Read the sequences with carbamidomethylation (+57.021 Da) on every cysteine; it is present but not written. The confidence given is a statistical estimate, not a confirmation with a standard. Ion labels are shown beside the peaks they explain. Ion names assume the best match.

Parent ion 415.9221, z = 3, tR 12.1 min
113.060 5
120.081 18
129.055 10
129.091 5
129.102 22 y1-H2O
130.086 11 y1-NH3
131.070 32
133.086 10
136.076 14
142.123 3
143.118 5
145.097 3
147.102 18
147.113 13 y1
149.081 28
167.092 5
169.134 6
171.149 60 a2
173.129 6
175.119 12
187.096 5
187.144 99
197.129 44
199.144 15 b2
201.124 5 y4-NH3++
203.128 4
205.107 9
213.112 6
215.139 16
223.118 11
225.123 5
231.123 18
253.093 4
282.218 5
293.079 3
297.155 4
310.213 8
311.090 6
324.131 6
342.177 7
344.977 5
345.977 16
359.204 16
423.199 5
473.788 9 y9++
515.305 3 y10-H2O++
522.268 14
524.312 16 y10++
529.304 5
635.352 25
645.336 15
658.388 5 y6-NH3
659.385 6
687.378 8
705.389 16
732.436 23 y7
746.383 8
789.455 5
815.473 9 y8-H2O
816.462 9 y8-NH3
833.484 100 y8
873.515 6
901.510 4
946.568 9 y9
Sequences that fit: {"VVTITGTRGTLK": "fairly high"}
Modifications: none | Elemental formula: C54H100N16O17 | Precursor error: -0.6 ppm | Share of listed intensity explained: 34% | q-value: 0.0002 | Protein match: Large ribosomal subunit protein uL6 (RpL9, P50882) | Residues: 24-35 | Species: Drosophila melanogaster | Neutral mass: 1244.744 Da | Order taken from the database: G6-L11

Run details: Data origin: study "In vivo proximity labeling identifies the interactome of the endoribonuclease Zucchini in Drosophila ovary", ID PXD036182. Sampled organism(s): Drosophila melanogaster. Conditions of this sample: material: ovary; genotype: transgenic Zucchini-TurboID; treatment: bait: Zucchini-TurboID; extract: streptavidin-enriched biotinylated peptides. Protease: trypsin. Acquisition: HCD on Orbitrap Eclipse.